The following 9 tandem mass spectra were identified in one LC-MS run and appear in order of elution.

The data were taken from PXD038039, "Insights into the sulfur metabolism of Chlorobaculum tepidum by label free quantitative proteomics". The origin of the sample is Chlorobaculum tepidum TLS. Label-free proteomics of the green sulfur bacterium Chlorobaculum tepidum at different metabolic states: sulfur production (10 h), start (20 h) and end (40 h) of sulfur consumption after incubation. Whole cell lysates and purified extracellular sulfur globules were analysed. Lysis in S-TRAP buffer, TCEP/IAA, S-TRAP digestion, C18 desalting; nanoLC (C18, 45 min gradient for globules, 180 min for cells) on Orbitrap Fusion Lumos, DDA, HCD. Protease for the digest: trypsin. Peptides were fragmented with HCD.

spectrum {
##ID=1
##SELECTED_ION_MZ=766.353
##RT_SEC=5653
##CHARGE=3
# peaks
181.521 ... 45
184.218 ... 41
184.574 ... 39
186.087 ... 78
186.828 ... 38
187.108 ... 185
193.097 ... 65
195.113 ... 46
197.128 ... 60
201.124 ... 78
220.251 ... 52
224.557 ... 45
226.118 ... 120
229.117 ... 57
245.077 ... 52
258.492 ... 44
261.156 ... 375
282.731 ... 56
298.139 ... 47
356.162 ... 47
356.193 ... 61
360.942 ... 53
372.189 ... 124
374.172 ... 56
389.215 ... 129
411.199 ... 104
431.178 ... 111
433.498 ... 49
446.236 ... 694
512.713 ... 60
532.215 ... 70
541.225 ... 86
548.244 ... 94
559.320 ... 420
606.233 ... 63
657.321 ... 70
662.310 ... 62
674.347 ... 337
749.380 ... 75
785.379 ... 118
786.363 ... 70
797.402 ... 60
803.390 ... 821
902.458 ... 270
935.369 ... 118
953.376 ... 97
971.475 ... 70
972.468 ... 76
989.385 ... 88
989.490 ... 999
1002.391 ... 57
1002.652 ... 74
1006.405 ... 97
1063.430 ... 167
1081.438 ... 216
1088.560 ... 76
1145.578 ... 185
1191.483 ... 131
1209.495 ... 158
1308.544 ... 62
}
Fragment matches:
186.09: GQ internal
187.11: y2-NH3
195.11: y4^2
201.12: VE-CO internal
229.12: VE internal
245.08: ED internal
261.16: y3
356.19: IGQG internal
372.19: y4-NH3
389.22: y4
431.18: SVED internal
446.24: y5
559.32: y6
606.23: b7-H2O
657.32: y7-NH3
674.35: y7
785.38: y8-H2O
786.36: y8-NH3
803.39: y8
902.46: y9
935.37: b12-H2O
953.38: b12
971.48: y10-H2O
972.47: y10-NH3
989.49: y10
1006.41: b13-H2O
1063.43: b14-H2O
1081.44: b14
1088.56: y11
1145.58: y12
1191.48: b16-H2O
1209.50: b16
Match: AGYGSGMGGGTGAGAGVSVEDIGQGGK (prob. 0.90)
Elemental formula: C93H149N29O37S

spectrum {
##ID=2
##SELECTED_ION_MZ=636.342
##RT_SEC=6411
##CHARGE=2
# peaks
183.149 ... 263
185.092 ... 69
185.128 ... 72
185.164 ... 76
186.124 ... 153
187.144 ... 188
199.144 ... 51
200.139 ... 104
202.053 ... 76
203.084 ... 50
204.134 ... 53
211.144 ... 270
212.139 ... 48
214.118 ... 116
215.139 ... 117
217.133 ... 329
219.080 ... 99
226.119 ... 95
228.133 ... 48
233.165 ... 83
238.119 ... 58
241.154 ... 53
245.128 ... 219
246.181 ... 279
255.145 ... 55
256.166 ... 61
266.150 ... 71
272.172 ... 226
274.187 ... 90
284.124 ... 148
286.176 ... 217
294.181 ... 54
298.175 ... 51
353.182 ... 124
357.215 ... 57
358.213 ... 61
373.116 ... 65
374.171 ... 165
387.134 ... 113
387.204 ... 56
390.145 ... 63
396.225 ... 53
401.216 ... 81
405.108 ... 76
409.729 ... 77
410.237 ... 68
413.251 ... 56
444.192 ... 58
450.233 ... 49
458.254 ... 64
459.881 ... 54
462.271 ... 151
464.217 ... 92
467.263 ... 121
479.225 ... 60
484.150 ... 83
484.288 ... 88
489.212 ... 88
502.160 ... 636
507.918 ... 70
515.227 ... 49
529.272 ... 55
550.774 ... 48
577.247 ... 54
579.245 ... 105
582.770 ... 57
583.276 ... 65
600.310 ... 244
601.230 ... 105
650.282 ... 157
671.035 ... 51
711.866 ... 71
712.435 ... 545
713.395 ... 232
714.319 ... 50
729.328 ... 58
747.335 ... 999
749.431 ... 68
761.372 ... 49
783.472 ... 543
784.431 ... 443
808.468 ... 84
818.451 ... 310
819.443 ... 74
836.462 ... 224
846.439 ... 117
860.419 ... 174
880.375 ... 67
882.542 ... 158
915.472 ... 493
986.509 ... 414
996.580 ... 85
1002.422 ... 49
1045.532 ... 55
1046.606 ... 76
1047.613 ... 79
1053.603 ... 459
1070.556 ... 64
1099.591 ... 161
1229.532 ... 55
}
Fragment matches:
255.15: y2-NH3
272.17: y2
286.18: b3
357.22: b4
401.22: y3
529.27: y4
600.31: y5
713.40: y6
784.43: y7
915.47: y8
986.51: y9
1099.59: y10
Match: TALAMALAQEPR (prob. 0.99)
Elemental formula: C54H94N16O17S

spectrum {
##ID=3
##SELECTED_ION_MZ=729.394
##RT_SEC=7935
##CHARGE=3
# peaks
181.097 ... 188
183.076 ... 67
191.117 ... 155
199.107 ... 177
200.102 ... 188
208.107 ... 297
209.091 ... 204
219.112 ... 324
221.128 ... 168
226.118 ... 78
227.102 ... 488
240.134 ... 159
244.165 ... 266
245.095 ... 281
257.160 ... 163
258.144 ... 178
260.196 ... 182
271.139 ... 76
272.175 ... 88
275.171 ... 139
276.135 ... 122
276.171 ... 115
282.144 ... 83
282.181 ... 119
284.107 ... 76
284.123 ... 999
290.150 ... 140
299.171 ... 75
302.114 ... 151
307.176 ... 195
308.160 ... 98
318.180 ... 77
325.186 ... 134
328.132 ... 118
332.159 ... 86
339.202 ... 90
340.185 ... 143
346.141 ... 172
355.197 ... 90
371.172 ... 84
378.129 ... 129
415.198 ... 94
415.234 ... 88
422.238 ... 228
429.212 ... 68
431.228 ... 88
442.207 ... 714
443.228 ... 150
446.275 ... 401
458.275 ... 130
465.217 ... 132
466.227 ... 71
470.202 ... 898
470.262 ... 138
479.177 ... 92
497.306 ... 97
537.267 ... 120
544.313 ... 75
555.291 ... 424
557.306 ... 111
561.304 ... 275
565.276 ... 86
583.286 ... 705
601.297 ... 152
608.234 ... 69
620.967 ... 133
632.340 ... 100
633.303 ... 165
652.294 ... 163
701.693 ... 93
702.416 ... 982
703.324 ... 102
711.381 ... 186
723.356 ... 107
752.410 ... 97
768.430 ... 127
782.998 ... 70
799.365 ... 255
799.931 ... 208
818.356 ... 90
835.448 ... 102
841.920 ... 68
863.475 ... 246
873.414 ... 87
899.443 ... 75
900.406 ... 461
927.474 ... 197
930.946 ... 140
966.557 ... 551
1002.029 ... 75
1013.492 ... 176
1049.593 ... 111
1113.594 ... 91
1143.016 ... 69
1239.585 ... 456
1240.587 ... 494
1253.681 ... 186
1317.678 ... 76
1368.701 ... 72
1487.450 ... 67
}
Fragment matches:
191.12: a2
219.11: b2
244.17: y2
290.15: b3
355.20: y3-H2O
470.26: y4
557.31: y10^2
799.93: y15^2
835.45: y16^2
966.56: y9
1049.59: y10-CH4SO
1113.59: y10
1253.68: y12-CH4SO
Match: FAAQVAPALGFM(ox)PLASKPEPK (prob. 0.90)
Elemental formula: C102H160N24O27S
Probable co-eluting peptide: QPVPM(ox)TFKPEITFDDFQK [z=3] - b2 226.12, y2 275.17, b3 325.19, b4 422.24, y4 537.27, y5 652.29, y6 799.37, y7 900.41, y8 1013.49, y10 1239.59

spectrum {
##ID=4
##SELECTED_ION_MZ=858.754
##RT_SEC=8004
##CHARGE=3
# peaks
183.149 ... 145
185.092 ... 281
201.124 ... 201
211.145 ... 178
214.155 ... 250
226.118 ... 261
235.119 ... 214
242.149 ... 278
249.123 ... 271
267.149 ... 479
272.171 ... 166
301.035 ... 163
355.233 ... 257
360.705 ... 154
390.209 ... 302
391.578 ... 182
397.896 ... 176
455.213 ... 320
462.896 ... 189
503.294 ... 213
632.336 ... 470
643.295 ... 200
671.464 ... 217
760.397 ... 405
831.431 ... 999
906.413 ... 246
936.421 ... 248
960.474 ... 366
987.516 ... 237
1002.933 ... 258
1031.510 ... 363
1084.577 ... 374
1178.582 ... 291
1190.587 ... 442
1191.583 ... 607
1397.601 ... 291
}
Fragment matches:
201.12: a2
390.21: y3
503.29: y4
632.34: y5
760.40: y6
831.43: y7
960.47: y8
1031.51: y9
1178.58: y10
Match: LDIPHPEYGTATTFAEAQEITNR (prob. 0.90)
Elemental formula: C113H172N30O39

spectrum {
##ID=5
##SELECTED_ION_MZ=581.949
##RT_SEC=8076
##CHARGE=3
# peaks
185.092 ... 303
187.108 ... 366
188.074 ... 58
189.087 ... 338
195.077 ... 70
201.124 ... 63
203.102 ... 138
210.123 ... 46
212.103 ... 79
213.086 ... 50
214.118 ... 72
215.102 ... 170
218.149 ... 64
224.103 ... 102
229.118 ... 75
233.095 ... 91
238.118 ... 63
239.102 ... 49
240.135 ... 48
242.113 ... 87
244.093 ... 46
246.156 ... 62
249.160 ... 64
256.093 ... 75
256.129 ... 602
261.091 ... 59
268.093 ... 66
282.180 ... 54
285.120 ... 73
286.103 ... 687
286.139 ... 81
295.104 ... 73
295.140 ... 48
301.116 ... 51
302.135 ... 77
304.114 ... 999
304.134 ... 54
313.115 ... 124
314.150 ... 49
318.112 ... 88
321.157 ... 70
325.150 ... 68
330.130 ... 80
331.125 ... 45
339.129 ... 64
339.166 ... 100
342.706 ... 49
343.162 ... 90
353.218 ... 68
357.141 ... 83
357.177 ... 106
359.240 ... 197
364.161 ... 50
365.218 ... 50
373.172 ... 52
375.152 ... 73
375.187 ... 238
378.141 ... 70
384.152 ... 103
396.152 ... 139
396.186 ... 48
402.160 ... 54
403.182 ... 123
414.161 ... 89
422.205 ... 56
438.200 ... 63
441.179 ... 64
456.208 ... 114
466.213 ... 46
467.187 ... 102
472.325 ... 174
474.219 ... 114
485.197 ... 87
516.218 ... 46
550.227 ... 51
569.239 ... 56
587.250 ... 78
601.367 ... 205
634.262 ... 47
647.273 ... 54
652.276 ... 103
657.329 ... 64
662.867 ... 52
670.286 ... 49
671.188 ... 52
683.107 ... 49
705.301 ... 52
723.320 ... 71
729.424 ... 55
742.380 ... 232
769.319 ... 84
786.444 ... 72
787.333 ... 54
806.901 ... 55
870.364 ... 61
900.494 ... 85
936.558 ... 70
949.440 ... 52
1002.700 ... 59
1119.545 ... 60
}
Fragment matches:
201.12: y2-NH3
218.15: y2
233.10: a2
261.09: b2
318.11: b3
365.22: y3
657.33: y12^2
742.38: y14^2
806.90: y15^2
Match: MEGLGSDDRFASIFAK (prob. 0.90)
Elemental formula: C76H118N20O25S

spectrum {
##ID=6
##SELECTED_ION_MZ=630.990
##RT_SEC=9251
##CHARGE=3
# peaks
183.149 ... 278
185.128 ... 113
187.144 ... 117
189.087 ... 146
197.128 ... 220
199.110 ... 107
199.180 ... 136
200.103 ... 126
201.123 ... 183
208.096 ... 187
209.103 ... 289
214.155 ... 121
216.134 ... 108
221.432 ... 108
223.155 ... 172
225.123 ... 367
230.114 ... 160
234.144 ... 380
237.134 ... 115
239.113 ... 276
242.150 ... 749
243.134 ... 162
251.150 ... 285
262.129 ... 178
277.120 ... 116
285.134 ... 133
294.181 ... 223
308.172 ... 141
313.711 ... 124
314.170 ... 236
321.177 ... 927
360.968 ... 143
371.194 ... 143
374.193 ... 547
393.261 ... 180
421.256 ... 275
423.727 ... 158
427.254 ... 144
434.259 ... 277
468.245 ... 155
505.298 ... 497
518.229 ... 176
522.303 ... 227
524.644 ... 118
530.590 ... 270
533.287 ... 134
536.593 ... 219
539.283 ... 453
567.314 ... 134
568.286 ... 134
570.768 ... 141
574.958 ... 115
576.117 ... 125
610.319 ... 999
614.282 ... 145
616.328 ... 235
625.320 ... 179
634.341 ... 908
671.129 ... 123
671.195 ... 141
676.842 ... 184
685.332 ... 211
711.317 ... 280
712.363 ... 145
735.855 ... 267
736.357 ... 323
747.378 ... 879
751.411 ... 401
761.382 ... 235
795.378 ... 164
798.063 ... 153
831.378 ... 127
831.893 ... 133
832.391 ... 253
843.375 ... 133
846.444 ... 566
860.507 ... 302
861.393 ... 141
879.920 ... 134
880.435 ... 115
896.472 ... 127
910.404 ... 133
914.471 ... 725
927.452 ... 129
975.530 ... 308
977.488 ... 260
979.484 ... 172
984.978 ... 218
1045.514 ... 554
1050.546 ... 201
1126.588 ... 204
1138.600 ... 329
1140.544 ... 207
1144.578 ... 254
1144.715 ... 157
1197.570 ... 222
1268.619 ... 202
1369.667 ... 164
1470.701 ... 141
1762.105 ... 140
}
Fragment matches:
230.11: TAG internal
294.18: y2
308.17: VHA internal
374.19: y7^2
393.26: a4
421.26: b4
423.73: y8^2
468.25: y4
522.30: b5
536.59: y15^3
539.28: y5
610.32: y6
676.84: b13^2
685.33: y13^2
712.36: b14^2
735.86: y14^2
736.36: y14^2+i
747.38: y7
751.41: b8
795.38: y15-H2O^2
846.44: y8
914.47: b9
977.49: y9
1045.51: b10
1140.54: y10
1144.58: b11
1197.57: y11
1268.62: y12
1369.67: y13
1470.70: y14
Match: GILHTTAGYMVHAASSFK (prob. 0.99)
Elemental formula: C85H131N23O24S
Probable co-eluting peptide: LQLQAHFSDKSEYDLLEAISSK [z=4] - y2 234.14, b2 242.15, y3 321.18, y4 434.26, y5 505.30, y6 634.34, y8 860.51, y9 975.53, y10 1138.60

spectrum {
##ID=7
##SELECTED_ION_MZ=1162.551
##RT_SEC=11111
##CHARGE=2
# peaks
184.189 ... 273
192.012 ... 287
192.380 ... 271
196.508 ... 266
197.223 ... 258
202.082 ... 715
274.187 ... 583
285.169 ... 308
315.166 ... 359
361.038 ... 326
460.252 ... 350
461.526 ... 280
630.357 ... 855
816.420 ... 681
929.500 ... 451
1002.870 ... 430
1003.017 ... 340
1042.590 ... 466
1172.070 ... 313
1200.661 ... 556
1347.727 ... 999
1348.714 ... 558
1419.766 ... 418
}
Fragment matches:
202.08: b2
274.19: y2
315.17: b3
460.25: y4
630.36: y6
816.42: y8
929.50: y9
1042.59: y10
1200.66: y12
1347.73: y13
Match: SNIADEM(ox)EAFSALLADVAGEVR (prob. 0.90)
Elemental formula: C98H158N26O37S

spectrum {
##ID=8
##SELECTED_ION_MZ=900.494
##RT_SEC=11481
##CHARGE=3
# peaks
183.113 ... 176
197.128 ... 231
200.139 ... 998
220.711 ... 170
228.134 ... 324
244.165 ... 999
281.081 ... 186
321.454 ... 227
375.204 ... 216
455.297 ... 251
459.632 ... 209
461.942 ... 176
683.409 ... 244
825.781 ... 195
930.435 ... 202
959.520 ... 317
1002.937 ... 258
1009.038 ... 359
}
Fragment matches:
197.13: PV internal
200.14: a2
228.13: b2
244.17: y2
375.20: y3
455.30: b4
683.41: b6
959.52: y9
1009.04: y19^2
Match: NIKVDLPVVGDSKDFLASLIEAMPK (prob. 0.90)
Elemental formula: C122H203N29O37S

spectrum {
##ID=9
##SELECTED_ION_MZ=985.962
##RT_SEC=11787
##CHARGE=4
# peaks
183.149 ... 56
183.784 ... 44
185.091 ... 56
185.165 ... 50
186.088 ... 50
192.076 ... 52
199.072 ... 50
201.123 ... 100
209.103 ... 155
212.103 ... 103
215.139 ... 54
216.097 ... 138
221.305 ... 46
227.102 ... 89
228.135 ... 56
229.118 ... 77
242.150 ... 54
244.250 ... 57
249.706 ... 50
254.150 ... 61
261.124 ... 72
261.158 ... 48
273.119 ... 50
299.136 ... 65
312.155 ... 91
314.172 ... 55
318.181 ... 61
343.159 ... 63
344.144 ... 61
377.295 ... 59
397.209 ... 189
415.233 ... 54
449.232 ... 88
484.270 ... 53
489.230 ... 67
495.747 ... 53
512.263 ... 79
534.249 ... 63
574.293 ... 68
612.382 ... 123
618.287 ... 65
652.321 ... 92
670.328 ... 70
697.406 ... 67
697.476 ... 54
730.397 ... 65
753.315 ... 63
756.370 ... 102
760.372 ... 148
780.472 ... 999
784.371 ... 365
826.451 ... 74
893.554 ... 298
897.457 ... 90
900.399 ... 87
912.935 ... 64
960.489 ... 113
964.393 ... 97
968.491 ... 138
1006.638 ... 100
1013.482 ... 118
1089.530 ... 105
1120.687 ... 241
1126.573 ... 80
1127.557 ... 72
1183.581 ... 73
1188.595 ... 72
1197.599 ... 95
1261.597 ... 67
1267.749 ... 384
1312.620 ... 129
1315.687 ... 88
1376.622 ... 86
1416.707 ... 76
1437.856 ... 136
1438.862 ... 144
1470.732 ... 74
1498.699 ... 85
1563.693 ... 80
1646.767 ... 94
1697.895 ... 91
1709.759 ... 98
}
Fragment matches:
186.09: y4^3
209.10: b2
273.12: y2-NH3
343.16: y5-H2O^2
344.14: DLD internal
449.23: b9^2
512.26: b5
652.32: b7-H2O
670.33: b7
784.37: b8
897.46: b9
900.40: y7-CH4SO
964.39: y7
968.49: b10
1013.48: y8-CH4SO
1183.58: b12
1197.60: y10-CH4SO
1261.60: y10
1312.62: y11-CH4SO
1376.62: y11
1498.70: y12-CH4SO
1709.76: y13
Match: AHGFVSANLASQTGFSAEDLDLFWDALLNM(ox)FEHDR (prob. 0.90)
Elemental formula: C176H254N46O56S
Probable co-eluting peptide: GLDFTGLFNLLPAPLNIR [z=2] - y5 612.38, y7 780.47, y8 893.55, y9 1006.64, y10 1120.69, y11 1267.75, y13 1437.86